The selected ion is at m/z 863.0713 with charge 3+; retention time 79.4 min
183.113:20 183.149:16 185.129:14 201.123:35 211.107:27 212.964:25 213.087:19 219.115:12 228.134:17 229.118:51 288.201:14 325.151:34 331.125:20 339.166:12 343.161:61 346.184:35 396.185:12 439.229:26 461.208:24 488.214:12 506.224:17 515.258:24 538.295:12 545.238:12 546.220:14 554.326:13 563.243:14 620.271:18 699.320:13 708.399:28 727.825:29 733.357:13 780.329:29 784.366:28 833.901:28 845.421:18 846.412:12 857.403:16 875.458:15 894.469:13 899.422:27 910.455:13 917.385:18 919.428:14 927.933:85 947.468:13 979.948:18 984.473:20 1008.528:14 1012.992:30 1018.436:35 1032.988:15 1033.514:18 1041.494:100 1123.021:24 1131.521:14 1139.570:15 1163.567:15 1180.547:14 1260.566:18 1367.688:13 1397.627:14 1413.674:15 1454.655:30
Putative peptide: [Formyl]-SLNYGGIGMVIGHEITHGFDDNGR (probable, 90%)
PTMs: formylation on the N-terminus | Chemical formula: C111H167N33O37S | Error: -0.0 ppm | Matched intensity: 67% | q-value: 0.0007 | Taxon: Bos taurus | Precursor neutral mass: 2586.192 Da
Interpreted peaks:
| m/z | ion |
|---|---|
| 201.123 | a2 |
| 211.107 | b2-H2O |
| 228.134 | internal-LN |
| 229.118 | b2 |
| 325.151 | b3-H2O |
| 343.161 | b3 |
| 346.184 | y3 |
| 461.208 | y4 |
| 488.214 | b4-H2O |
| 506.224 | b4 |
| 545.238 | b5-H2O |
| 546.220 | b5-NH3 |
| 563.243 | b5 |
| 620.271 | b6 |
| 699.320 | y12²⁺ |
| 727.825 | y13²⁺ |
| 733.357 | b7 |
| 780.329 | y7 |
| 784.366 | y14²⁺ |
| 833.901 | y15²⁺ |
| 857.403 | precursor-NH3³⁺ |
| 899.422 | y16²⁺ |
| 917.385 | y8 |
| 919.428 | y17-NH3²⁺ |
| 927.933 | y17²⁺ |
| 984.473 | y18²⁺ |
| 1012.992 | y19²⁺ |
| 1018.436 | y9 |
| 1032.988 | y20-NH3²⁺ |
| 1041.494 | y20²⁺ |
| 1123.021 | y21²⁺ |
| 1131.521 | y10 |
| 1260.566 | y11 |
| 1397.627 | y12 |
| 1454.655 | y13 |

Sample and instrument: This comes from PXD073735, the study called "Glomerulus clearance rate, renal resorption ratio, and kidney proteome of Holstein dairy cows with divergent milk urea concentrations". The sample originates from Bos taurus. Experimental condition: strain: German Holstein; material: kidney cortex and medulla; medium: total mixed ration, 15% crude protein. The peptides result from digestion with trypsin. MS/MS acquired on Q Exactive HF.